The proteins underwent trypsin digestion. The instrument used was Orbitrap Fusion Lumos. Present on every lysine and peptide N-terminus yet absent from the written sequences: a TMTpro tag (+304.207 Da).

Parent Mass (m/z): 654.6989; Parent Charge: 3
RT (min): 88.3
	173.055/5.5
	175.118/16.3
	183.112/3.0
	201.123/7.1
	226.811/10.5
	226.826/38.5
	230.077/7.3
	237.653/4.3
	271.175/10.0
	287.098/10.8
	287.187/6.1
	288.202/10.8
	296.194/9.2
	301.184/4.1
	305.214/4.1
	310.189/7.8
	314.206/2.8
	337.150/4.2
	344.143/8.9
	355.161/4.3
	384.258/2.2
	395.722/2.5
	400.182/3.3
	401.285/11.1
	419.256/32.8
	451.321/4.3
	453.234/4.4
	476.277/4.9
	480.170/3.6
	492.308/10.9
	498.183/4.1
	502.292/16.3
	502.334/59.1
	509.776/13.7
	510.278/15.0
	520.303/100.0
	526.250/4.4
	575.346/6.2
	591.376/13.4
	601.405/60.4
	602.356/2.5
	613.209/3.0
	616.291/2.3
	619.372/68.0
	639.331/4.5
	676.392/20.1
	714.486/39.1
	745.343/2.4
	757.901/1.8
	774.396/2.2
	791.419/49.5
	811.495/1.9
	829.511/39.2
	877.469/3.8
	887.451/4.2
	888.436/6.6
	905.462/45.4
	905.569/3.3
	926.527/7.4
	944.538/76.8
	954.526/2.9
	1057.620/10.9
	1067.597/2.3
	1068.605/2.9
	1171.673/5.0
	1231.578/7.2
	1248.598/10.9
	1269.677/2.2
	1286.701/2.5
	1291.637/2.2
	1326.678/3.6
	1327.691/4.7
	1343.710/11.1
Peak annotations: 175.118 -> y1; 288.202 -> y2; 401.285 -> y3; 502.334 -> y4; 601.405 -> y5; 714.486 -> y6; 829.511 -> y7; 944.538 -> y8; 1057.620 -> y9; 1171.673 -> y10; 1286.701 -> y11; 1343.710 -> y12; 419.256 -> b1; 520.303 -> b2; 619.372 -> b3; 676.392 -> b4; 791.419 -> b5; 905.462 -> b6; 1248.598 -> b9; 271.175 -> y2-NH3; 384.258 -> y3-NH3; 811.495 -> y7-H2O; 926.527 -> y8-H2O; 1326.678 -> y12-NH3; 502.292 -> b2-H2O; 774.396 -> b5-NH3; 887.451 -> b6-H2O; 888.436 -> b6-NH3; 1231.578 -> b9-NH3; 492.308 -> a2; 591.376 -> a3; 877.469 -> a6; 173.055 -> int. GD; 183.112 -> int. TV-H2O; 201.123 -> int. TV; 230.077 -> int. DN; 287.098 -> int. GDN; 296.194 -> int. LVT-H2O; 314.206 -> int. LVT; 344.143 -> int. LDD; 400.182 -> int. GDNL; 305.214 -> intact tag; 1327.691 -> y12-NH3 M+1
Shortlist:
1) NTVGDNLDDLVTILR (0.99)
Mods: only the fixed ones; Theoretical neutral mass: 1961.0754 Da; Precursor mass error: -0.3 ppm; Matched intensity: 82%; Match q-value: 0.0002